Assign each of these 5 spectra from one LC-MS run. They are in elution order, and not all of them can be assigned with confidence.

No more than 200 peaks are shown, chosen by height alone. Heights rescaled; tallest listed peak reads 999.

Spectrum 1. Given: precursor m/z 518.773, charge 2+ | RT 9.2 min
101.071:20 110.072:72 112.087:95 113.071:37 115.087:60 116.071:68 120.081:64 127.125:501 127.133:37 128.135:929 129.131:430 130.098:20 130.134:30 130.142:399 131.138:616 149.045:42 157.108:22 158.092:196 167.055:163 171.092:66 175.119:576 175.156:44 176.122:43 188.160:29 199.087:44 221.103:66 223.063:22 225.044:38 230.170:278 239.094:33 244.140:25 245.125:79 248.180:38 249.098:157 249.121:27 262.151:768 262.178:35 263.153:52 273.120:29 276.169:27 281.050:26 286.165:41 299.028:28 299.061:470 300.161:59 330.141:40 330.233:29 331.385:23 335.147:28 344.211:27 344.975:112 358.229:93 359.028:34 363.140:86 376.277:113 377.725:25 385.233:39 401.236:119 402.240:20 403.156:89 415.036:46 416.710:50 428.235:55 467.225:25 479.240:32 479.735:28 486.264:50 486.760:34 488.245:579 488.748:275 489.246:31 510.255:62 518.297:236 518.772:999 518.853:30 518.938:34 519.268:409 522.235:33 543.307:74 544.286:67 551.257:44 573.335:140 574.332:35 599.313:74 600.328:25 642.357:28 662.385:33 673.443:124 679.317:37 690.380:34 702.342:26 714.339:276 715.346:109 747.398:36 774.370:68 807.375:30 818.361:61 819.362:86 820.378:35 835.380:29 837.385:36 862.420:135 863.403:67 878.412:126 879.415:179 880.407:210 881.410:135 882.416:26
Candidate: (tmt)-QQGFGDR
Reliability: high
Could also be: -
Modifications: a TMT 6/10/11-plex tag on the N-terminus | Chemical formula: C41[13C]4H70N13[15N]O14 | Calculated mass: 1035.5300 Da | Cleavages seen: 6 of 6
What each peak is: immonium Q = 101.071, immonium R-NH3 = 112.087, immonium F = 120.081, reporter ion = 127.125, reporter ion = 127.133, reporter ion = 128.135, reporter ion = 129.131, reporter ion = 130.134, reporter ion = 130.142, reporter ion = 131.138, y1-H2O = 157.108, y1-NH3 = 158.092, y1 = 175.119, y1 isotope = 176.122, cleaved tag = 230.170, y2-NH3 = 273.120, y3-NH3 = 330.141, a1 = 330.233, b1 = 358.229, parent-NH3++ = 510.255, parent++ = 518.772, b3 = 543.307, y5 = 551.257, a4 = 662.385, y6 = 679.317, b4 = 690.380, b5 = 747.398, b6 = 862.420

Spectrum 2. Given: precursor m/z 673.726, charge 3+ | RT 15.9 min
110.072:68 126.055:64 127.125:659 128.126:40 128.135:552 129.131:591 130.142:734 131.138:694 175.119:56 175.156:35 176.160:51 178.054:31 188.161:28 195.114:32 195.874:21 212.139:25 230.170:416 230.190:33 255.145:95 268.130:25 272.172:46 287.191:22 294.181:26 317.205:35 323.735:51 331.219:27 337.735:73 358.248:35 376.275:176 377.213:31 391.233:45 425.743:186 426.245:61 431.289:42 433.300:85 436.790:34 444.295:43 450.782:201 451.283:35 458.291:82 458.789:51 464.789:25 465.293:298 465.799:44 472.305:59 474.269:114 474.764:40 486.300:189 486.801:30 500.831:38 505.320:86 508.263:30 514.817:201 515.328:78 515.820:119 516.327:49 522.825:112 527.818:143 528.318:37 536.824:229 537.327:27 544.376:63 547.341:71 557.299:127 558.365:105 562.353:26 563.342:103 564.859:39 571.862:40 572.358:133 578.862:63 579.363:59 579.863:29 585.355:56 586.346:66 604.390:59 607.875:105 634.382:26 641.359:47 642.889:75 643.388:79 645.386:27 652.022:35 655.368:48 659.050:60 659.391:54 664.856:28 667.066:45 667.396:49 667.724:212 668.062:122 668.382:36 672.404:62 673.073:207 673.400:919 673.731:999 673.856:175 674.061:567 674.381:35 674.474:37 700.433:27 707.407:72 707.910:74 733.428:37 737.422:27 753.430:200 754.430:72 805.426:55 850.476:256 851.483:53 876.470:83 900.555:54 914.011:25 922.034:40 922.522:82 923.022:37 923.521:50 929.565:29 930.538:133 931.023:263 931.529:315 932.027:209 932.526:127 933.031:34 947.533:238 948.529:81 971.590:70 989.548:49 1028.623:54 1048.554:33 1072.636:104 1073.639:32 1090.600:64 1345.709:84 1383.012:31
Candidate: (tmt)-K(tmt)QVDTLAEENGK(tmt)
Reliability: moderate
Could also be: -
What each peak is: reporter ion = 127.125, reporter ion = 128.126, reporter ion = 128.135, reporter ion = 129.131, reporter ion = 130.142, reporter ion = 131.138, cleaved tag = 230.170, b2++ = 358.248, y1 = 376.275, y2 = 433.300, b4++ = 465.293, b4++ isotope = 465.799, y3 = 547.341, b6++ = 572.358, b7++ = 607.875, parent-H2O+++ = 667.724, parent-H2O+++ isotope = 668.062, parent+++ = 673.731, parent+++ isotope = 674.061, y5 = 805.426, y6 = 876.470, b4 = 929.565, y7 = 989.548, y8 = 1090.600

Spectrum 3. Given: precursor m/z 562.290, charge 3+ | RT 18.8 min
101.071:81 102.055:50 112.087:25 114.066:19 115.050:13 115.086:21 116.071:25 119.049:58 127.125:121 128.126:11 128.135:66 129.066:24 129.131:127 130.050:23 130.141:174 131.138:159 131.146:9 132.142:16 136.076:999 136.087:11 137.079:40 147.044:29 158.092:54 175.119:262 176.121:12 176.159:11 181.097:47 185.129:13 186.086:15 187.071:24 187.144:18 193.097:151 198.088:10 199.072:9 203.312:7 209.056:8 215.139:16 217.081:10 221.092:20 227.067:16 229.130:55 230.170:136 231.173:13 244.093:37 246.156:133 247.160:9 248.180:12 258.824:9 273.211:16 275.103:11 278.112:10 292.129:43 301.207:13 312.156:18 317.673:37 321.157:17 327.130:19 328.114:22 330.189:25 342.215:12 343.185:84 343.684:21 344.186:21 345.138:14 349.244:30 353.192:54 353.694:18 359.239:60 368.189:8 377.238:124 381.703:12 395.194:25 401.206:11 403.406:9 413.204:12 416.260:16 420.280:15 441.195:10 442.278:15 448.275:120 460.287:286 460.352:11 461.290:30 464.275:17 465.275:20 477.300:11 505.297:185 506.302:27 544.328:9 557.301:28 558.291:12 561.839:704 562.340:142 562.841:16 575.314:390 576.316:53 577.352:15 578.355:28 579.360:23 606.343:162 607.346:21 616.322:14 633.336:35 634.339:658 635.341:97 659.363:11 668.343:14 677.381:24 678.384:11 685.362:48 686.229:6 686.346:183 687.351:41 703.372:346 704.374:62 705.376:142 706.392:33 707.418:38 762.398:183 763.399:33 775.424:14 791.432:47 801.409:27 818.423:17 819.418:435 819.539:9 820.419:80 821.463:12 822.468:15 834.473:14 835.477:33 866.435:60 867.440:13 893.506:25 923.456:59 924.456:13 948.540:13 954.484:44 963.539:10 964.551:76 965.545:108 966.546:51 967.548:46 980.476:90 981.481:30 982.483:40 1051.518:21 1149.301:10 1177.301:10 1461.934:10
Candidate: (tmt)-FAGEAGGYQDTIAR
Reliability: very high
Could also be: -
Modifications: a TMT 6/10/11-plex tag on the N-terminus | Chemical formula: C71[13C]4H114N19[15N]O24 | Calculated mass: 1683.8419 Da | Cleavages seen: 13 of 13
What each peak is: immonium Q = 101.071, immonium E = 102.055, immonium R-NH3 = 112.087, int. GG = 115.050, reporter ion = 127.125, reporter ion = 128.126, reporter ion = 128.135, int. AG = 129.066, reporter ion = 129.131, reporter ion = 130.141, reporter ion = 131.138, reporter ion = 131.146, reporter ion isotope = 132.142, immonium Y = 136.076, immonium Y isotope = 137.079, y1-NH3 = 158.092, y1 = 175.119, y1 isotope = 176.121, int. IA = 185.129, int. AGG = 186.086, int. GE = 187.071, int. TI-CO = 187.144, int. GY-CO = 193.097, int. DT-H2O = 199.072, int. TI = 215.139, int. DT = 217.081, int. GY = 221.092, y2-NH3 = 229.130, cleaved tag = 230.170, cleaved tag isotope = 231.173, int. QD = 244.093, y2 = 246.156, y2 isotope = 247.160, int. GGY = 278.112, int. YQ = 292.129, int. QDT-H2O = 327.130, y3-NH3 = 342.215, y6-H2O++ = 343.185, y6-H2O++ isotope = 343.684, int. QDT = 345.138, a1 = 349.244, y3 = 359.239, b1 = 377.238, a2 = 420.280, y4-H2O = 442.278, b2 = 448.275, y4 = 460.287, y4 isotope = 461.290, a3 = 477.300, b3 = 505.297, b3 isotope = 506.302, y5-H2O = 557.301, y5-NH3 = 558.291, y5 = 575.314, y5 isotope = 576.316, a4 = 606.343, a4 isotope = 607.346, b4-H2O = 616.322, b4 = 634.339, b4 isotope = 635.341, a5 = 677.381, a5 isotope = 678.384, y6-H2O = 685.362, y6-NH3 = 686.346, y6-NH3 isotope = 687.351, y6 = 703.372, y6 isotope = 704.374, b5 = 705.376, b6 = 762.398, b6 isotope = 763.399, b7-H2O = 801.409, b7 = 819.418, b7 isotope = 820.419, y7 = 866.435, y7 isotope = 867.440, y8 = 923.456, y8 isotope = 924.456, a8 = 954.484, y9 = 980.476, y9 isotope = 981.481, b8 = 982.483, y10 = 1051.518

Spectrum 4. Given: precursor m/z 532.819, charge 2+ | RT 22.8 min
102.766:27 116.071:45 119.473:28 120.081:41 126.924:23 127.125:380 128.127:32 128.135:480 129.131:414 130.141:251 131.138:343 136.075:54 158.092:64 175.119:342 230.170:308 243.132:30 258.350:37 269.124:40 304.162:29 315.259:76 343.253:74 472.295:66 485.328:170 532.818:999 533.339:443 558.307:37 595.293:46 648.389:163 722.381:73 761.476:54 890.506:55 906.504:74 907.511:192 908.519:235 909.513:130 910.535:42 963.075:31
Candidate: (tmt)-LAAYLER
Reliability: low
Could also be: (tmt)-LAAYIER - very low
Leucine and isoleucine cannot be told apart here.
What each peak is (first sequence): reporter ion = 127.125, reporter ion = 128.127, reporter ion = 128.135, reporter ion = 129.131, reporter ion = 130.141, reporter ion = 131.138, immonium Y = 136.075, y1-NH3 = 158.092, y1 = 175.119, cleaved tag = 230.170, int. LE = 243.132, y2 = 304.162, a1 = 315.259, b1 = 343.253, b3 = 485.328, parent++ = 532.818, b4 = 648.389, y6 = 722.381, b5 = 761.476

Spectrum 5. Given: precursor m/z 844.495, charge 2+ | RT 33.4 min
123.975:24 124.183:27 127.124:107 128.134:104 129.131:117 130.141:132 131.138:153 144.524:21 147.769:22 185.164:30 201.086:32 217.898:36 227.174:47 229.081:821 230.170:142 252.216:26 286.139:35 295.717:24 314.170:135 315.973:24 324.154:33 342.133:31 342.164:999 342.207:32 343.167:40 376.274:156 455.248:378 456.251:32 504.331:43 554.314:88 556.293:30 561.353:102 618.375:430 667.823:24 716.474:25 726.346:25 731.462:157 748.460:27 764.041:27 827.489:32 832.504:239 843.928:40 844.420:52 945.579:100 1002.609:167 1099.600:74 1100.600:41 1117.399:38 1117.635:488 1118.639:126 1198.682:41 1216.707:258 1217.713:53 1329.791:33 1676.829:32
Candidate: unassigned

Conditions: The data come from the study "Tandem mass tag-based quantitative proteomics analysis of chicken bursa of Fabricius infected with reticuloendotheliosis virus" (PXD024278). Sample organism: Gallus gallus. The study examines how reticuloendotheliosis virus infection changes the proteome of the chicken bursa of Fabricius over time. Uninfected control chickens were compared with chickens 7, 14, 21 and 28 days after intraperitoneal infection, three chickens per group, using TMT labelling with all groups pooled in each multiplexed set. Conditions of this sample: strain: specific-pathogen-free chicken; material: bursa of Fabricius; fraction: 8. Digestion was done with trypsin. MS instrument: Q Exactive Plus | fragmentation: HCD.